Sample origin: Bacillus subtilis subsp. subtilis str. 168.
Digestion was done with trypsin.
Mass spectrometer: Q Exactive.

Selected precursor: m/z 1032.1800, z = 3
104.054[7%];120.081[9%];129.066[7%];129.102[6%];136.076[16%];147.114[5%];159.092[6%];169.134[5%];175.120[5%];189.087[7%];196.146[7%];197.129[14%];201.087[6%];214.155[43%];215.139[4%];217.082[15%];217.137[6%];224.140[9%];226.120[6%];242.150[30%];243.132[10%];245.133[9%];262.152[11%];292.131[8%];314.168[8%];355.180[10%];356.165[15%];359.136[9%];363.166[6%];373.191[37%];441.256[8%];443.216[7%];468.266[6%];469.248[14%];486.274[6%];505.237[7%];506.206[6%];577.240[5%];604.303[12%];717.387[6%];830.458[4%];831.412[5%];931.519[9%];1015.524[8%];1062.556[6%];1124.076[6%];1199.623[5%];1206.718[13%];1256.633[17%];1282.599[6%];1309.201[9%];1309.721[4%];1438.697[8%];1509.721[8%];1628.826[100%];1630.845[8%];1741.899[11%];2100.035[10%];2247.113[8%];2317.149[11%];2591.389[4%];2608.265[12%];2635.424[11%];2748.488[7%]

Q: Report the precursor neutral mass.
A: 3093.518 Da, calculated as (m/z − 1.00728) × 3.

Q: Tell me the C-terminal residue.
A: R, that is, arginine.

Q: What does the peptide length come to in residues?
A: 26 amino acid residues.

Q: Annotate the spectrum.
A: 175.120 (y1 +R) | 262.152 (y2 +S) | 505.237 (y4 +NE) | 604.303 (y5 +V) | 717.387 (y6 +I) | 931.519 (y8 +TL) | 1062.556 (y9 +M) | 1199.623 (y10 +H) | 1256.633 (y11 +G) | 1628.826 (y14 +PQF) | 1741.899 (y15 +I) | 2100.035 (y18 +GWD) | 2247.113 (y19 +F) | 242.150 (b2 +QI) | 373.191 (b3 +M) | 486.274 (b4 +I) | 224.140 (b2-H2O) | 355.180 (b3-H2O) | 356.165 (b3-NH3) | 468.266 (b4-H2O) | 469.248 (b4-NH3) | 831.412 (b7-NH3) | 214.155 (a2) | 189.087 (int(ES-CO)) | 197.129 (int(TL-H2O)) | 215.139 (int(TL)) | 217.082 (int(ES)) | 217.137 (int(IM-CO)) | 226.120 (int(PQ)) | 245.133 (int(IM)) | 292.131 (int(YQ)) | 359.136 (int(GWD)) | 363.166 (int(YQA)) | 506.206 (int(FGWD)) | 104.054 (immonium M) | 120.081 (immonium F) | 136.076 (immonium Y) | 159.092 (immonium W)

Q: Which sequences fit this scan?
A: {"QIMIYQAFGWDIPQFGHMTLIVNESR": "99%"}

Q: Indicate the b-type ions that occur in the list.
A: b2, b3 and b4.

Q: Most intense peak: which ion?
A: For m/z 1628.826, the assignment is y14: the last 14 residues (PQFGHMTLIVNESR), charge 1+.

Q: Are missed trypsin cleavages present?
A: None present.

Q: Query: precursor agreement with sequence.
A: Computed m/z 1032.1808, giving -0.7 ppm error.